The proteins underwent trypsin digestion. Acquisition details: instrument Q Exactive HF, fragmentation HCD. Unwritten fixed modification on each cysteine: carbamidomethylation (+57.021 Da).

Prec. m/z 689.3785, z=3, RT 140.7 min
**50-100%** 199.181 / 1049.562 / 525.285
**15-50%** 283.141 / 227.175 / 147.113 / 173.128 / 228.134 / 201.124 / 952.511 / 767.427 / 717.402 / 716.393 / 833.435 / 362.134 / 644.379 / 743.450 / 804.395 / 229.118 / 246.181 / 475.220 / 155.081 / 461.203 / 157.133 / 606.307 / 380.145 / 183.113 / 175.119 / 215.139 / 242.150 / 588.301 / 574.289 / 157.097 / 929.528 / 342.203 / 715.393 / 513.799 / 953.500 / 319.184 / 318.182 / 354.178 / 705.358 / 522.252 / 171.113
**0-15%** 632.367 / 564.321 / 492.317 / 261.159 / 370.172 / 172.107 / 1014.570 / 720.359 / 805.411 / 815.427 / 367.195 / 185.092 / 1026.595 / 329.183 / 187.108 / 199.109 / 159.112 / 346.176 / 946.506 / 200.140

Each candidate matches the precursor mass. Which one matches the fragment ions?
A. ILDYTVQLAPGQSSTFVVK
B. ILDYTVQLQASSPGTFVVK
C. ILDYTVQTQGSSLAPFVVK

Choice A (ILDYTVQLAPGQSSTFVVK).

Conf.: confident, 99%
Fragment ions:
  147.113 y1
  173.128 y3++
  199.181 a2
  227.175 b2
  246.181 y2
  283.141 int PGQ
  329.183 int TVQ
  342.203 b3
  354.178 int APGQ
  362.134 int DYT-H2O
  370.172 int PGQS
  380.145 int DYT
  492.317 y4
  525.285 y10++
  588.301 b5-H2O
  606.307 b5
  767.427 y7
  815.427 b7-H2O
  833.435 b7
  952.511 y9
  1049.562 y10